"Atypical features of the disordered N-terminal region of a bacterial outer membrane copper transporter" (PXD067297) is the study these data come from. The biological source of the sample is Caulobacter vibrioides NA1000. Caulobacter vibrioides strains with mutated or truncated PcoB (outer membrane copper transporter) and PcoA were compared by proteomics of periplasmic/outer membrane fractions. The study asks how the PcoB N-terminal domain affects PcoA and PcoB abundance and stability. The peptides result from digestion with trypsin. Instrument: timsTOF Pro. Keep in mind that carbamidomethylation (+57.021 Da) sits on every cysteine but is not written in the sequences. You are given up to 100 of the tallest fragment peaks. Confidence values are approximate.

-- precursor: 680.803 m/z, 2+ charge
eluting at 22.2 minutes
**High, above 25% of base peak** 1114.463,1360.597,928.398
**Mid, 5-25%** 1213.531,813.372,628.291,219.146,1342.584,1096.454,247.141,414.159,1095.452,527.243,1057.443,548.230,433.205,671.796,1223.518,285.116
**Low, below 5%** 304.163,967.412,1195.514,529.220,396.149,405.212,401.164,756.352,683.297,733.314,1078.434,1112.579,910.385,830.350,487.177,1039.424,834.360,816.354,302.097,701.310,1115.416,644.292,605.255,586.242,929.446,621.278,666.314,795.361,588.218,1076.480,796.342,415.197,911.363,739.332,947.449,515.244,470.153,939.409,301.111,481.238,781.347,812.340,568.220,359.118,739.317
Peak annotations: y2 = 285.116; y3 = 414.159; y4 = 527.243; y5 = 628.291; y6 = 756.352; y7 = 813.372; y8 = 928.398; y9 = 1057.443; y9++ = 529.220; y10 = 1114.463; b2 = 247.141; b3 = 304.163; b4 = 433.205; b5 = 548.230; b6 = 605.255; b7 = 733.314; b8 = 834.360; b9 = 947.449; b10 = 1076.480; b11 = 1213.531; y3-H2O = 396.149; y6-NH3 = 739.332; y7-H2O = 795.361; y7-NH3 = 796.342; y8-H2O = 910.385; y8-NH3 = 911.363; y9-H2O = 1039.424; y10-H2O = 1096.454; y11-H2O = 1195.514; b4-H2O = 415.197; b8-H2O = 816.354; b9-H2O = 929.446; a2 = 219.146; a4 = 405.212; precursor-H2O++ = 671.796; precursor = 1360.597; internal DGQ = 301.111; internal GED = 302.097; internal GEDG = 359.118; internal VGED = 401.164; internal TIEH = 481.238
Peptide: FVGEDGQTIEHE
ID confidence: 99%
Next best: -
Modifications: none; Formula: C58H85N15O23; Explained intensity: 86%; Backbone bonds with an ion: 10 of 11; Protein: Isocitrate dehydrogenase [NADP] (CCNA_02607, A0A0H3C9I5); Protein's organism: Caulobacter vibrioides; Residues the ladder does not order: F1-V2